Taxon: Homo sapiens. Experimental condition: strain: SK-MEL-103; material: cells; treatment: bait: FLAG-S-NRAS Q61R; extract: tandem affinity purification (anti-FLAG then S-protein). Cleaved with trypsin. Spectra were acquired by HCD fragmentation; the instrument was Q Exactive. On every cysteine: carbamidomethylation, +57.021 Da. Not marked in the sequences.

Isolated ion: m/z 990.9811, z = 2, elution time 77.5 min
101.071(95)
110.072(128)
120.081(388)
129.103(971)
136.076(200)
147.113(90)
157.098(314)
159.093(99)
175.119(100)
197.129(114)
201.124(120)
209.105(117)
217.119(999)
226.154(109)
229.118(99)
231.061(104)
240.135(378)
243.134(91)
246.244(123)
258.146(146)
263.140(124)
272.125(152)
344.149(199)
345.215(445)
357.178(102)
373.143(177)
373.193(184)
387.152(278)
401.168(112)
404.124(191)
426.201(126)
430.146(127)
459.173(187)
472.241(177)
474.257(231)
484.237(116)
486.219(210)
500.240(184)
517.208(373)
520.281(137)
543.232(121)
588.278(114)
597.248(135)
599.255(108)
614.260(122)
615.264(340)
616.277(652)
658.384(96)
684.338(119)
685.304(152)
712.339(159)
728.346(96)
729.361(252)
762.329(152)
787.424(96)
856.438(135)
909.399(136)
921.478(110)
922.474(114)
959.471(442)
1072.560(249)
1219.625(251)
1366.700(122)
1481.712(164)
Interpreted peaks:
217.119	y2+
345.215	y3+
474.257	y4+
658.384	y6+
787.424	y7+
959.471	y9+
1072.560	y10+
1219.625	y11+
1366.700	y12+
1481.712	y13+
157.098	b2+
272.125	b3+
387.152	b4+
500.240	b5+
615.264	b6+
762.329	b7+
909.399	b8+
597.248	b6-H2O+
129.103	a2+
472.241	a5+
201.124	int DL-CO
226.154	int KP
229.118	int DL
231.061	int DD
240.135	int EK-H2O
243.134	int IE
258.146	int EK
344.149	int DDL
459.173	int DDLD
120.081	imm F
Putative peptide: GVDDLDFFIGDEAIEKPT
Confidence in the match: high, 99%
Close rivals: none found
Formula: C89H133N19O32 | Backbone bonds with an ion: 13 of 17 | Protein match: Actin-related protein 3 (ACTR3, P61158) | Organism: Homo sapiens | Peptide ends: one end was not made by the enzyme | Order not fixed by the main ion series: G1-V2, G10-D11, A13-I14, P17-T18